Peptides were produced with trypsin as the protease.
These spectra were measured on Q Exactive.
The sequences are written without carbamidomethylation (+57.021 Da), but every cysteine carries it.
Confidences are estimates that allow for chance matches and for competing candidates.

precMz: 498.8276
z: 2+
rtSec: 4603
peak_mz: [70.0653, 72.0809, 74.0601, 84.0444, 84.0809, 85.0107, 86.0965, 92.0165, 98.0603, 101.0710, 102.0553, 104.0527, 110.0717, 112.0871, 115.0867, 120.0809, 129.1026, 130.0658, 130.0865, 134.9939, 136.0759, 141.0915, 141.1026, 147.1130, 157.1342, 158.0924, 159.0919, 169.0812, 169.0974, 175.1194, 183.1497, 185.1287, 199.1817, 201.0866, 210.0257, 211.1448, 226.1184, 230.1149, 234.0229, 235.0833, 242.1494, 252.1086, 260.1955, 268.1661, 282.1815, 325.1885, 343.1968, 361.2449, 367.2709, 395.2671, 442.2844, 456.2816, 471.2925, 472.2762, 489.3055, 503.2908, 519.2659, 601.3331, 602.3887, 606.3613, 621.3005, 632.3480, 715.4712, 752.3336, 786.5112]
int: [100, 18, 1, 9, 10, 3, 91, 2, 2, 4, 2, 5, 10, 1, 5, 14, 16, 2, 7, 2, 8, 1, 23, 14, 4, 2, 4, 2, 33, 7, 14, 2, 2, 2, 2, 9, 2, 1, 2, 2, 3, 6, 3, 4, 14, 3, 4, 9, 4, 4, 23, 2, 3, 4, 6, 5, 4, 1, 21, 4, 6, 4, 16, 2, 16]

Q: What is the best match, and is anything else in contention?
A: LPAILQTLK
Match confidence: 99%
Other contenders: nothing close

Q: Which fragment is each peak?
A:
70.07,imm P
74.06,imm T
84.04,imm Q-NH3
84.08,imm K-NH3
86.10,imm L/I
101.07,imm Q
129.10,y1-H2O
130.09,y1-NH3
141.10,int PA-CO
147.11,y1
157.13,int AI-CO
169.10,int PA
183.15,a2
185.13,int AI
211.14,b2
230.11,int QT
242.15,int LQ
260.20,y2
282.18,b3
325.19,int LQT-H2O
343.20,int LQT
361.24,y3
367.27,a4
395.27,b4
442.28,y8 2+
456.28,int ILQT
471.29,y4-H2O
472.28,y4-NH3
489.31,y4
602.39,y5
715.47,y6
786.51,y7

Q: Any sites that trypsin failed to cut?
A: It has none.

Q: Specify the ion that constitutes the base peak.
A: The annotation at m/z 70.0653 is imm P, which stands for the immonium ion of proline.

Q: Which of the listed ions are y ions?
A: y1, y2, y3, y4, y5, y6, y7 and y8.